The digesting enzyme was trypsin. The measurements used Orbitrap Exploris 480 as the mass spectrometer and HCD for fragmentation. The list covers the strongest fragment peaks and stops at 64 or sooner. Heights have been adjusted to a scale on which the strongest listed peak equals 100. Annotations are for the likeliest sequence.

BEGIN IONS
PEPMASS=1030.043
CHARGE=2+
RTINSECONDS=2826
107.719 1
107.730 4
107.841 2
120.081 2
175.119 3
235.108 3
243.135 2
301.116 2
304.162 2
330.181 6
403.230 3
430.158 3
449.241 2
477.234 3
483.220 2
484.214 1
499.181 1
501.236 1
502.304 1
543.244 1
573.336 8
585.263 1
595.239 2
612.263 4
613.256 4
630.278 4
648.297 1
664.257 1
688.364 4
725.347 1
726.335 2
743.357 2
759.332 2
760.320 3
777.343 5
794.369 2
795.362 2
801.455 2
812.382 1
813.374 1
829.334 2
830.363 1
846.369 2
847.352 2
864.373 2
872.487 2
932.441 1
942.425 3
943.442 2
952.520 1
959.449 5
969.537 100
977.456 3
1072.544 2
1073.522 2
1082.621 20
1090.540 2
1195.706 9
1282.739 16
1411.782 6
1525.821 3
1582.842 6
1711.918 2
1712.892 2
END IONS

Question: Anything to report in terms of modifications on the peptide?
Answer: None to report.

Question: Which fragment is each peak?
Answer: y1 +R = 175.119 | y2 +E = 304.162 | y3 +V = 403.230 | y4 +V = 502.304 | y5 +A = 573.336 | y6 +D = 688.364 | y7 +L = 801.455 | y8 +A = 872.487 | y9 +P = 969.537 | y10 +I = 1082.621 | y11 +L = 1195.706 | y12 +S = 1282.739 | y13 +E = 1411.782 | y14 +N = 1525.821 | y15 +G = 1582.842 | b2 +FS = 235.108 | b4 +IE = 477.234 | b6 +GN = 648.297 | b7 +E = 777.343 | b8 +S = 864.373 | b9 +L = 977.456 | b10 +I = 1090.540 | y9-NH3 = 952.520 | b3-H2O = 330.181 | b7-H2O = 759.332 | b7-NH3 = 760.320 | b8-H2O = 846.369 | b8-NH3 = 847.352 | b9-H2O = 959.449 | b10-NH3 = 1073.522 | a4 = 449.241 | int(IE) = 243.135 | int(EGN) = 301.116 | int(EGNE) = 430.158 | immonium F = 120.081

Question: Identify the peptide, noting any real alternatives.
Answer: FSIEGNESLIPALDAVVER [99%]

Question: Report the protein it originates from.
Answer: oxoglutarate dehydrogenase (succinyl-transferring) (Celly_1820, F0RC09, Cellulophaga lytica), residues 207 to 225.

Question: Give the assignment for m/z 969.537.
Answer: That's y9 at m/z 969.537, in other words the last 9 residues (PALDAVVER), charge 1+.

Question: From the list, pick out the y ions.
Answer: y1, y2, y3, y4, y5, y6, y7, y8, y9, y10, y11, y12, y13, y14 and y15.

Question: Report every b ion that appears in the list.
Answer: b2, b4, b6, b7, b8, b9 and b10.